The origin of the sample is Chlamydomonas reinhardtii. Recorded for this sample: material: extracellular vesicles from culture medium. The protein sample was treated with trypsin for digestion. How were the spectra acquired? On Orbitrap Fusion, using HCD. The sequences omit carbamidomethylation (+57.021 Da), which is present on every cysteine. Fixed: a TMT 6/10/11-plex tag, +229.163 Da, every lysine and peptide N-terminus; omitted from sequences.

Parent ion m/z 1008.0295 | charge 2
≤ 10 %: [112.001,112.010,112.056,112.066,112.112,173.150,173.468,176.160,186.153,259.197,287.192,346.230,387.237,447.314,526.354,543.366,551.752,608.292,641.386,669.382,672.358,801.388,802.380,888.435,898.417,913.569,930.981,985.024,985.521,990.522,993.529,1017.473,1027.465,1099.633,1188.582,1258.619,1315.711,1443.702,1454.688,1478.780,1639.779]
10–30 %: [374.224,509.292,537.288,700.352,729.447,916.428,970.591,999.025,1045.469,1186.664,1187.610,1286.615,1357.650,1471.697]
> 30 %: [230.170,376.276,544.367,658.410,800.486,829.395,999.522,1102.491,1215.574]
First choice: GSYYESEGIAANPAK (high)
Formula: C84[13C]8H141N19[15N]2O29
Matched intensity: 89%
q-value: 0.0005
Protein match: Hydroxyproline-rich cell wall protein (CHLRE_16g693600v5, A0A2K3CSD7)
Location: 75-89
Organism: Chlamydomonas reinhardtii
Neutral mass: 2014.044 Da
Fragment ions:
y1	376.28
y2	447.31
y3	544.37
y4	658.41
y5	729.45
y6	800.49
y7	913.57
y8	970.59
y9	1099.63
y10	1186.66
y11	1315.71
y12	1478.78
b1	287.19
b2	374.22
b3	537.29
b4	700.35
b5	829.40
b6	916.43
b7	1045.47
b8	1102.49
b9	1215.57
b10	1286.62
b11	1357.65
b12	1471.70
b14	1639.78
y3-18	526.35
y4-17	641.39
b6-18	898.42
b7-18	1027.47
a1	259.20
a2	346.23
a3	509.29
a4	672.36
a6	888.44
a7	1017.47
a10	1258.62
a12	1443.70
p-18^2	999.03
p-17^2	999.52
cleaved tag	230.17